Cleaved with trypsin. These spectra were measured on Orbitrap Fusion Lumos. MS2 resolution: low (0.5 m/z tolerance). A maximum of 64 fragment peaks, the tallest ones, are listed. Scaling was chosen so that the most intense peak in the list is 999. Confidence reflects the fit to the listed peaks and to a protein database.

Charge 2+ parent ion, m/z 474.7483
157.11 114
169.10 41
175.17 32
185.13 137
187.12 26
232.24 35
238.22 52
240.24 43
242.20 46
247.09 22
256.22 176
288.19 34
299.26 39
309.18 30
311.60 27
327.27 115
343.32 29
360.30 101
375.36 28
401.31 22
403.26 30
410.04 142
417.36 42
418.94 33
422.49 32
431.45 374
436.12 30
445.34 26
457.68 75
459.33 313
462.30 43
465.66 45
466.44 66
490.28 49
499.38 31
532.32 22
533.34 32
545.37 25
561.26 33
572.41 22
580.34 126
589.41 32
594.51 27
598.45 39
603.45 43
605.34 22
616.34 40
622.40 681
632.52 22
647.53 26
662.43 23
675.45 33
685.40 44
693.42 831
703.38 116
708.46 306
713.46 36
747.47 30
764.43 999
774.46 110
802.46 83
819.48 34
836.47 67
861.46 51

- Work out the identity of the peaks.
  764.43: y7; 693.42: y6; 622.40: y5; 431.45: y8^2+; 459.33: y4; 256.22: b3; 185.13: b2; 327.27: b4; 157.11: a2; 774.46: b8; 360.30: y3; 238.22: b3-H2O; 861.46: y8; 490.28: b5; 462.30: a5; 299.26: a4; 232.24: y2; 675.45: y6-H2O; 175.17: y1; 589.41: b6; 747.47: y7-NH3; 309.18: b4-H2O; 343.32: y3-NH3; 605.34: y5-NH3

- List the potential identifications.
  SPAAYVQGR
Reliability: 0.99

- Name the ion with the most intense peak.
  The signal at m/z 764.43 corresponds to y7, namely the last 7 residues (AAYVQGR), charge 1+.

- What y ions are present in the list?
  y1, y2, y3, y4, y5, y6, y7 and y8.

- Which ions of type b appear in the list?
  b2, b3, b4, b5, b6 and b8.